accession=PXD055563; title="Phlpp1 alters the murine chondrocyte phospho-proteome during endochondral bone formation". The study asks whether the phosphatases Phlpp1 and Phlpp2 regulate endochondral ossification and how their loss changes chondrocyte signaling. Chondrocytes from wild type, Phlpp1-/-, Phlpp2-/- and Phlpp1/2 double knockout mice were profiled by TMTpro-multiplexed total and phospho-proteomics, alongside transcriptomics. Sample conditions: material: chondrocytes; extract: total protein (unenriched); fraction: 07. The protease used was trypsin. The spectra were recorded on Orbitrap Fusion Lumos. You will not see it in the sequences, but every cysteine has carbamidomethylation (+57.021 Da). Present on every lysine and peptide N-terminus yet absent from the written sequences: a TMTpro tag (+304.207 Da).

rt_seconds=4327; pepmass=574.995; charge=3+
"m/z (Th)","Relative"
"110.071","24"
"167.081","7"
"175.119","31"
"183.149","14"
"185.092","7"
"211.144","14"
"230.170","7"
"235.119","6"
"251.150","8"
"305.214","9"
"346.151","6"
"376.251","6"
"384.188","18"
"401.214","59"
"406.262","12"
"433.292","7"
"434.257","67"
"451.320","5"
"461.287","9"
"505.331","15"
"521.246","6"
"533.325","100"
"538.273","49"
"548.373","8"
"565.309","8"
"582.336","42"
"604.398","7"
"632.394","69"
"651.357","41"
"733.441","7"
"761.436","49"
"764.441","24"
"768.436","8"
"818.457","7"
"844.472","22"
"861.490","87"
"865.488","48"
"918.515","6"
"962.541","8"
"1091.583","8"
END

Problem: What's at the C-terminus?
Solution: Arginine, symbol R.

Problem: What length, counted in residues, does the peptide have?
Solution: Length: 12 residues.

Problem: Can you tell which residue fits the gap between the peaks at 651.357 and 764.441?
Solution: Gap of 113.084 observed, consistent with residue mass 113.084 for leucine or isoleucine (L/I).

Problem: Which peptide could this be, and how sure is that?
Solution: EVVETPLLHPER 99%

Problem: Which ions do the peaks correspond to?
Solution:
mz,ion
533.325,b2
861.490,y7
632.394,b3
434.257,b1
401.214,y3
761.436,b4
538.273,y4
651.357,y5
175.119,y1
764.441,y6
110.071,Imm-H
844.472,b5-H2O
384.188,y3-NH3
505.331,a2
183.149,int(PL-CO)
211.144,int(PL)
406.262,a1
305.214,tag ion
461.287,int(PLLH)
962.541,y8
1091.583,y9
251.150,int(LH)
604.398,a3
733.441,a4
235.119,int(HP)
521.246,y4-NH3

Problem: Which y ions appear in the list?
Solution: y1, y3, y4, y5, y6, y7, y8 and y9.